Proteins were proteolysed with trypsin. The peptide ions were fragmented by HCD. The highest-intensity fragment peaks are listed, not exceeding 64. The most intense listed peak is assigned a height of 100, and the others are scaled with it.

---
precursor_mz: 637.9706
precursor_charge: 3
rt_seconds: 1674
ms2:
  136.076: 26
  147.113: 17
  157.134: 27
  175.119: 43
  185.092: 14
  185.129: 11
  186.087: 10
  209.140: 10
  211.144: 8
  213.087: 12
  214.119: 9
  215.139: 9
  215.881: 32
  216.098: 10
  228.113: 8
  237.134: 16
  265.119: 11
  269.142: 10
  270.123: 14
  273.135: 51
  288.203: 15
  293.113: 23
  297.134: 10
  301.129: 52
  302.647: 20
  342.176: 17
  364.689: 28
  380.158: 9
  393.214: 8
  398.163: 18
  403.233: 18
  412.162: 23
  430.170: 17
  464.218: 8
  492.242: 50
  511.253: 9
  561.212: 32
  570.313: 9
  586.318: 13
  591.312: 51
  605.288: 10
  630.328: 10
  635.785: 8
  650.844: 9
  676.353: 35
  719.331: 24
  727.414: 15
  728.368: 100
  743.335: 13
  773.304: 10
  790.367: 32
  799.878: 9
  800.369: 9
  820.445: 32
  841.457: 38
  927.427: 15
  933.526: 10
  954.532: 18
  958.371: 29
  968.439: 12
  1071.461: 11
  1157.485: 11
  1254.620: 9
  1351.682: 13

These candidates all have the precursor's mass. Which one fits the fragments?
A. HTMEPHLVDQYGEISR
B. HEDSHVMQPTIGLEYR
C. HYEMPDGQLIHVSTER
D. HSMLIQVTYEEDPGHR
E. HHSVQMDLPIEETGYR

Choice C (HYEMPDGQLIHVSTER). Looking at matched b and y ions, we get 1 for A, 1 for B, 16 for C, 1 for D and 1 for E.

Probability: 99%
Matched peaks: y1 175.119; y4 492.242; y5 591.312; y6 728.368; y6++ 364.689; y7 841.457; y8 954.532; y10++ 570.313; y12 1351.682; y12++ 676.353; b2 301.129; b3 430.170; b4 561.212; b6 773.304; b8 958.371; b9 1071.461; b3-H2O 412.162; a2 273.135; internal PD-CO 185.092; internal GQ 186.087; internal HV-CO 209.140; internal PD 213.087; internal HV 237.134; internal YE-CO 265.119; internal YE 293.113; internal PDGQL 511.253; imm Y 136.076